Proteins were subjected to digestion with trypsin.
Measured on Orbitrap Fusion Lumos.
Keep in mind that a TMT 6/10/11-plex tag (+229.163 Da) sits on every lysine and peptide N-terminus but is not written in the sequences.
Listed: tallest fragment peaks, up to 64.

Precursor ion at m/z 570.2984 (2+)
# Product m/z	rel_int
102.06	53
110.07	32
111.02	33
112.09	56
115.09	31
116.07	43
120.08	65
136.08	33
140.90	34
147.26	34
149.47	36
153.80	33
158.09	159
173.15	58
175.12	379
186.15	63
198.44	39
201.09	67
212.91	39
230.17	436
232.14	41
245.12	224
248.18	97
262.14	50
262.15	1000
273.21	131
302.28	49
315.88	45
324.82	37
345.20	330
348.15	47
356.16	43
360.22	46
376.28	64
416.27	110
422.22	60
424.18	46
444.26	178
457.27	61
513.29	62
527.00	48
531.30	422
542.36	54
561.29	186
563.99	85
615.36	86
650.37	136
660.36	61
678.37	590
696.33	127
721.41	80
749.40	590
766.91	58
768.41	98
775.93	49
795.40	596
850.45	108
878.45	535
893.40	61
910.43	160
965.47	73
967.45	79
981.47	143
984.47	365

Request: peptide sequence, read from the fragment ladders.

The precursor at m/z 570.2984 with charge 2+ has a neutral mass of 1138.582 Da.

The y series goes from the C-terminus, and its starting value is water plus a proton (19.018):
y1 175.12: +156.10 = R
y2 262.15: +87.03 = S
y? 696.33: +434.18 = residues not identified by this step
y? 795.40: +99.07 = V
From: last y ion; to: whole peptide (MH+); difference: 344.19 = D with the terminal +229.16

We read the b series from the N-terminus, starting from a proton (1.007):
b1 345.20: +344.19 = D with the terminal +229.16
b2 444.26: +99.06 = V
b3 531.30: +87.04 = S
b4 678.37: +147.07 = F
b5 749.40: +71.03 = A
b6 878.45: +129.05 = E
b7 965.47: +87.02 = S
Final b -> MH+ less water: 156.11 = R

The assignment is DVSFAESR, and calculation gives its mass as 1138.582 Da.

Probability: 99%
Marked peaks: 175.12 y1+ +R; 262.15 y2+ +S; 696.33 y6+; 795.40 y7+ +V; 345.20 b1+ +D; 444.26 b2+ +V; 531.30 b3+ +S; 678.37 b4+ +F; 749.40 b5+ +A; 878.45 b6+ +E; 965.47 b7+ +S; 158.09 y1-NH3+; 245.12 y2-NH3+; 513.29 b3-H2O+; 660.36 b4-H2O+; 416.27 a2+; 650.37 a4+; 721.41 a5+; 850.45 a6+; 561.29 p-H2O++; 201.09 internal-AE; 348.15 internal-FAE; 102.06 imm. E; 112.09 imm. R-NH3; 120.08 imm. F; 230.17 tag ion